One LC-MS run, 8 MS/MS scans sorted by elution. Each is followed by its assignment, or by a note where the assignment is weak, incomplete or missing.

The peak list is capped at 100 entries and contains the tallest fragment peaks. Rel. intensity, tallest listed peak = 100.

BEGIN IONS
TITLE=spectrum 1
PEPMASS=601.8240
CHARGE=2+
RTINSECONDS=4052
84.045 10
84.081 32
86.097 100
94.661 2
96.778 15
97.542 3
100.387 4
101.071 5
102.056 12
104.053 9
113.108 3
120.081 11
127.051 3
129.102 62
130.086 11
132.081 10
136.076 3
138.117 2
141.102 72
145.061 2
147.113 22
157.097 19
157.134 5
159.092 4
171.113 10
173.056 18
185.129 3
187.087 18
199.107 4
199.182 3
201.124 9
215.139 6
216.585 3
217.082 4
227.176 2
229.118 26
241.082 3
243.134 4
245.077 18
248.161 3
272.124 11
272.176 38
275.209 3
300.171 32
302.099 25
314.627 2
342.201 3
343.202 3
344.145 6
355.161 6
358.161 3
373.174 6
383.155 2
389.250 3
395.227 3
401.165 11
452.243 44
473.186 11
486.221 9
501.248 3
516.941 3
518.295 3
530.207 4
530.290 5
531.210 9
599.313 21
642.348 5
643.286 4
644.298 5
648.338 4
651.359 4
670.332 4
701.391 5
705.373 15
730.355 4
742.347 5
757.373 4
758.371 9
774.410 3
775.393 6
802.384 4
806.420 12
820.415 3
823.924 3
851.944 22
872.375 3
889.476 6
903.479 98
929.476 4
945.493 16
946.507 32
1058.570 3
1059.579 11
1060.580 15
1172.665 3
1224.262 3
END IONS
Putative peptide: IWPTSAEIASK
Estimated confidence: 90%
Lower-ranked matches: none
Mods: none
Organism: Bacillus subtilis
Measured neutral mass: 1201.633 Da
Assigned peaks:
mz,ion
147.113,y1
705.373,y7
806.420,y8
903.479,y9
452.243,y9^2+
300.171,b2
129.102,y1-H2O
130.086,y1-NH3
530.290,y5-NH3
272.176,a2
486.221,int. PTSAE
84.045,immonium E-H2O
84.081,immonium K-NH3
86.097,immonium L/I
102.056,immonium E
159.092,immonium W
Looks chimeric with: VGDEVEIIGLQEENKK (3+, m/z 600.65): b2 157.097, b3 272.124, y2 275.209, y3 389.250, b4 401.165, y4 518.295, y6 775.393

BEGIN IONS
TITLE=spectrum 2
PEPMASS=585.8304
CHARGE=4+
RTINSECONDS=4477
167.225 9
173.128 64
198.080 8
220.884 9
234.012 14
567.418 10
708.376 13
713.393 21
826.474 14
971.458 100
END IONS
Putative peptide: TRLVENIVNAMKPVEKEEIK
Estimated confidence: 60%
Lower-ranked matches: none
Measured neutral mass: 2339.292 Da
Assigned peaks:
mz,ion
708.376,y12^2+
713.393,b6
826.474,b7

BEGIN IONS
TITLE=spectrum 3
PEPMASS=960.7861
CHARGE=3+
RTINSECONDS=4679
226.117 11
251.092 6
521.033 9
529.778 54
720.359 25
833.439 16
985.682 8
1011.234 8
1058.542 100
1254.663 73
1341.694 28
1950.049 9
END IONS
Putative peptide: AFDGDKGPNTGGMGAYSPVPQISEETVR
Estimated confidence: 60%
Lower-ranked matches: none
Measured neutral mass: 2879.336 Da
Assigned peaks:
mz,ion
720.359,y6
833.439,y7
1058.542,y9
529.778,y9^2+
1254.663,y11
1341.694,y12
226.117,int. PQ

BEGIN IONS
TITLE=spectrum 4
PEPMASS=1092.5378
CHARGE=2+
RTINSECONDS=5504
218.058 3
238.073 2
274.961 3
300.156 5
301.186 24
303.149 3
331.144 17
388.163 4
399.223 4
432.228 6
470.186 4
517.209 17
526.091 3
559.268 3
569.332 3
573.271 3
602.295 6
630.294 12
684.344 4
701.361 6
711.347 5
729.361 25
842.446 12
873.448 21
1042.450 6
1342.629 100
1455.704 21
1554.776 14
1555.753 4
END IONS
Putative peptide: C[Carbamidomethyl]GIGEIVIPENEPGSSIMPGK
Estimated confidence: 99%
Lower-ranked matches: none
Mods: carbamidomethylation on C1
Organism: Bacillus subtilis
Measured neutral mass: 2183.061 Da
Assigned peaks:
mz,ion
301.186,y3
432.228,y4
873.448,y9
1342.629,y13
1455.704,y14
1554.776,y15
218.058,b2
331.144,b3
388.163,b4
517.209,b5
630.294,b6
729.361,b7
842.446,b8
701.361,y7-H2O
711.347,b7-H2O
303.149,a3
602.295,a6
300.156,int. IGE
399.223,int. GEIV
470.186,int. PENE
573.271,int. PGSSIM

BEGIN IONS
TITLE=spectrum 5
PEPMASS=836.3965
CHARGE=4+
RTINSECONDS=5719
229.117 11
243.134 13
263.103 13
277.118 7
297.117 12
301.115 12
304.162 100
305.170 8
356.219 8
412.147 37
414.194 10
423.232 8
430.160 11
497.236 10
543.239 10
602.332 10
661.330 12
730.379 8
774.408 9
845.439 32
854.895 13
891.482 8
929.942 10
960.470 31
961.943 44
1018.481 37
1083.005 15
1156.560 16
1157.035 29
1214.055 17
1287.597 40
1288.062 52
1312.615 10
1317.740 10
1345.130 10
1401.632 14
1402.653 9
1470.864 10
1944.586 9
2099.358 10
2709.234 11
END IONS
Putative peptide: IIENADIFDFELSQEDM[Oxidation]DKIDALNKDER
Estimated confidence: 90%
Lower-ranked matches: none
Mods: oxidation on M17
Organism: Bacillus subtilis
Measured neutral mass: 3341.557 Da
Assigned peaks:
mz,ion
304.162,y2
661.330,y5
774.408,y6
845.439,y7
423.232,y7^2+
960.470,y8
961.943,y16^2+
1018.481,y17^2+
1083.005,y18^2+
1156.560,y19^2+
1214.055,y20^2+
1287.597,y21^2+
1401.632,y23^2+
356.219,b3
929.942,y16-CH4SO^2+
229.117,int. DI
243.134,int. IE
263.103,int. FD
277.118,int. FE
301.115,int. NAD
430.160,int. ENAD

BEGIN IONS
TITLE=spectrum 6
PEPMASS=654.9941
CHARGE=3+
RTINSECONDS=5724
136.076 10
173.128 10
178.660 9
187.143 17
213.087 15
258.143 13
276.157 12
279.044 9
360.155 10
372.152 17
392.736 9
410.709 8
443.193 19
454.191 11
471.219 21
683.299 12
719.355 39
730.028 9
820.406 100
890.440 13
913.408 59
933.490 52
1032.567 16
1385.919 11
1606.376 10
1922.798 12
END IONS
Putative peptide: VGDQAPDFTVLTNSLEEK
Estimated confidence: 90%
Lower-ranked matches: none
Mods: none
Organism: Bacillus subtilis
Measured neutral mass: 1961.960 Da
Assigned peaks:
mz,ion
276.157,y2
719.355,y6
820.406,y7
410.709,y7^2+
933.490,y8
1032.567,y9
471.219,b5
683.299,b7
258.143,y2-H2O
454.191,b5-NH3
913.408,b9-H2O
213.087,int. PD
360.155,int. PDF
372.152,int. GDQA

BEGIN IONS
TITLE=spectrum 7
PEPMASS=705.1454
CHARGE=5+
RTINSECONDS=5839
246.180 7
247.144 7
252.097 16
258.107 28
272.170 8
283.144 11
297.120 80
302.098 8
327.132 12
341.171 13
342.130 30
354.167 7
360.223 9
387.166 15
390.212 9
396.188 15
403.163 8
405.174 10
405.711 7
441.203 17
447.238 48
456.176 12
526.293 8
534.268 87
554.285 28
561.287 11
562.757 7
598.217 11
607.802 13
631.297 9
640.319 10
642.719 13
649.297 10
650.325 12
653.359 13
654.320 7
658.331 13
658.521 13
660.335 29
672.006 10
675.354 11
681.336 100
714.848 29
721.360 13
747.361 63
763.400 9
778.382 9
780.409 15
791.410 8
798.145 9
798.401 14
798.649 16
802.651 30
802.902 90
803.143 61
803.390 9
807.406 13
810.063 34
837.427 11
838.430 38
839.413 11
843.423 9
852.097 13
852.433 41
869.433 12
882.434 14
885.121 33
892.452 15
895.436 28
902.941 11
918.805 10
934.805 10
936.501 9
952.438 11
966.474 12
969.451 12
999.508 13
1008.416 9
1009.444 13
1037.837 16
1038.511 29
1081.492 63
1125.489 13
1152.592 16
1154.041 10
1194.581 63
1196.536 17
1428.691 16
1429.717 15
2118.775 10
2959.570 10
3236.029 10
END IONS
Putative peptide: EANPNDEVVHIDLYKENIPHIDADVFSGWGK
Estimated confidence: 99%
Lower-ranked matches: none
Mods: none
Organism: Bacillus subtilis
Measured neutral mass: 3520.691 Da
Assigned peaks:
mz,ion
390.212,y3
447.238,y4
534.268,y5
681.336,y6
341.171,y6^2+
780.409,y7
895.436,y8
966.474,y9
1081.492,y10
1194.581,y11
1428.691,y13
714.848,y13^2+
1038.511,y18^2+
852.097,y22^3+
885.121,y23^3+
999.508,y26^3+
869.433,b15^2+
297.120,b3-H2O
302.098,int. DAD
327.132,int. PND
456.176,int. PNDE
649.297,int. PHIDAD

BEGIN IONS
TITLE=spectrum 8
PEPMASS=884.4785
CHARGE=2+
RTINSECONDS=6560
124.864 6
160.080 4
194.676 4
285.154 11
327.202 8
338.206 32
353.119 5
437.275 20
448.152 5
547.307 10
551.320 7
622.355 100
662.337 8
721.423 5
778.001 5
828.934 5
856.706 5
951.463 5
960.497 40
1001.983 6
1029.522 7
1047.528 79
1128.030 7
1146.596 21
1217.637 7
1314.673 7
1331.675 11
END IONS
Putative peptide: [Gln->pyro-Glu]-QIIVNAVSGGAIDTDALK
Estimated confidence: 90%
Lower-ranked matches: none
Mods: cyclisation to pyroglutamate on the N-terminus
Organism: Bacillus subtilis
Measured neutral mass: 1766.942 Da
Assigned peaks:
mz,ion
547.307,y5
662.337,y6
960.497,y10
1047.528,y11
1146.596,y12
1217.637,y13
1331.675,y14
338.206,b3
437.275,b4
551.320,b5
622.355,b6
721.423,b7
1029.522,y11-H2O
285.154,int. VNA
327.202,int. IVN

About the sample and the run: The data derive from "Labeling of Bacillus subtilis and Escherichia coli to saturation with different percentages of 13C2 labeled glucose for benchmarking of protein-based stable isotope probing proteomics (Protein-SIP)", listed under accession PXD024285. The study's record names Escherichia coli and Bacillus subtilis subsp. subtilis 6051-HGW. Proteins were digested with trypsin. The spectra come from Q Exactive Plus, and fragmentation was by HCD.